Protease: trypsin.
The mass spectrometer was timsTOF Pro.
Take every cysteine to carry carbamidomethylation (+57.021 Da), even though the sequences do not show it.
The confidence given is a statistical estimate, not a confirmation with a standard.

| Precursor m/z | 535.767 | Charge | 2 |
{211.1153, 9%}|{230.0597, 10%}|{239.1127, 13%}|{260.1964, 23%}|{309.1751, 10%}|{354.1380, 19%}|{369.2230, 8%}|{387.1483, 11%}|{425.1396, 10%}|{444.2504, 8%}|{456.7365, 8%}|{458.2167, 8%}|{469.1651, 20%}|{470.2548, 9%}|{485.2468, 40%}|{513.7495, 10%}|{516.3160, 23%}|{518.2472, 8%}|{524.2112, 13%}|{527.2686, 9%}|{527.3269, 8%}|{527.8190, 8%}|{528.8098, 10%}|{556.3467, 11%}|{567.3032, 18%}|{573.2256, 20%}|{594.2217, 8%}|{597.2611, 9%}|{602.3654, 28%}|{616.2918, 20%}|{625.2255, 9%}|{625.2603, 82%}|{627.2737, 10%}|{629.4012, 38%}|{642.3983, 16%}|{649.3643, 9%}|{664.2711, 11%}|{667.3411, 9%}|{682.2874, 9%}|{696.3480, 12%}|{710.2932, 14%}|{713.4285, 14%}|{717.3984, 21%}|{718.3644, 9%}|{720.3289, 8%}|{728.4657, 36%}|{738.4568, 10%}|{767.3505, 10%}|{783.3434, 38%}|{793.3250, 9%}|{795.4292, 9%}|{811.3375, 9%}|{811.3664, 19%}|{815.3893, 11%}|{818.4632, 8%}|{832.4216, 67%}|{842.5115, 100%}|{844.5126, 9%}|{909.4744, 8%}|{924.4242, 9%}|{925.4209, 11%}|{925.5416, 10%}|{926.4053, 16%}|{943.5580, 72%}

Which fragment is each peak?
- 260.1964: y(2)+
- 602.3654: y(5)+
- 717.3984: y(6)+
- 832.4216: y(7)+
- 485.2468: y(8)++
- 239.1127: b(2)+
- 354.1380: b(3)+
- 469.1651: b(4)+
- 625.2603: b(6)+
- 811.3375: b(7)+
- 924.4242: b(8)+
- 815.3893: y(7)-NH3+
- 793.3250: b(7)-H2O+
- 211.1153: a(2)+
- 597.2611: a(6)+
- 783.3434: a(7)+
- 387.1483: internal-DDVG

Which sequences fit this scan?
THDDVGWLK, confident

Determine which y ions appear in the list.
y2, y5, y6, y7 and y8.

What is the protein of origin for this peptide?
alpha-mannosidase (EDS130_LOCUS33443, A0A815HR81, Adineta ricciae), residues 901 to 909 (other genes whose proteins hold it: 74).

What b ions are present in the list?
b2, b3, b4, b6, b7 and b8.

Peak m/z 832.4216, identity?
The ion at m/z 832.4216 is y(7)+, corresponding to the last 7 residues (DDVGWLK), charge 1+.